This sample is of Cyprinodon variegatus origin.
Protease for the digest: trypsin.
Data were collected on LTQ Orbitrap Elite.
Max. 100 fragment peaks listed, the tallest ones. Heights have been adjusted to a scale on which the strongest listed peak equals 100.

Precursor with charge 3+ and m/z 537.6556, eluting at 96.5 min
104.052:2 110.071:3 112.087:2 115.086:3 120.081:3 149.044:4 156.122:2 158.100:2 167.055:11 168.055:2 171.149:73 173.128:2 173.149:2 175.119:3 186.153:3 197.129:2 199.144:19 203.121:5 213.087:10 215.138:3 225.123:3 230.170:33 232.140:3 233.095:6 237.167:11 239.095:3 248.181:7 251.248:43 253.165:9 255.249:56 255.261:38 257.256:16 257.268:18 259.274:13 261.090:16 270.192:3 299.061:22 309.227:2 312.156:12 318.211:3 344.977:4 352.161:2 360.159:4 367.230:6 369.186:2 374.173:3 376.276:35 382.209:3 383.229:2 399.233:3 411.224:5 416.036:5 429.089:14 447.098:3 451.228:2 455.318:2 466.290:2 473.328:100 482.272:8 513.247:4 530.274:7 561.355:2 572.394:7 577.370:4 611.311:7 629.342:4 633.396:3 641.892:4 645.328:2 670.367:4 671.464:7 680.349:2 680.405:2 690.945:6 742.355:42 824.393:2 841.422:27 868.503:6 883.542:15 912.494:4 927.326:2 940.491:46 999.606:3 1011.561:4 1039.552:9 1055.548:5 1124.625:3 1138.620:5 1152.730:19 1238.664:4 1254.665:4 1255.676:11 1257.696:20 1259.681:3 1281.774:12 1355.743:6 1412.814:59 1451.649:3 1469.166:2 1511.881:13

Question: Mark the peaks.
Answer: 376.276 (y1) | 473.328 (y2) | 237.167 (y2^2) | 572.394 (y3) | 671.464 (y4) | 883.542 (y6) | 1152.730 (y8) | 1281.774 (y9) | 1412.814 (y10) | 1511.881 (y11) | 199.144 (b2) | 940.491 (b8) | 1039.552 (b9) | 1138.620 (b10) | 455.318 (y2-H2O) | 171.149 (a2) | 912.494 (a8) | 1011.561 (a9) | 197.129 (internal VP) | 213.087 (internal PD) | 233.095 (internal ME-CO) | 261.090 (internal ME) | 270.192 (internal LR) | 312.156 (internal PDV) | 360.159 (internal VME) | 369.186 (internal RPD) | 374.173 (internal MEL) | 399.233 (internal ELR) | 411.224 (internal PDVV) | 482.272 (internal LRPD) | 530.274 (internal MELR) | 104.052 (immonium M) | 112.087 (immonium R-NH3) | 230.170 (tag ion)

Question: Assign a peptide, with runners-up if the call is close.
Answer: VVMELRPDVVPK(tmt), 99%

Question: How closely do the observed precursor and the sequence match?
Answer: Error +1.3 ppm vs. calculated m/z 537.6549.

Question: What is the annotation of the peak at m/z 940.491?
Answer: m/z 940.491 represents b8, namely the first 8 residues (VVMELRPD), charge 1+.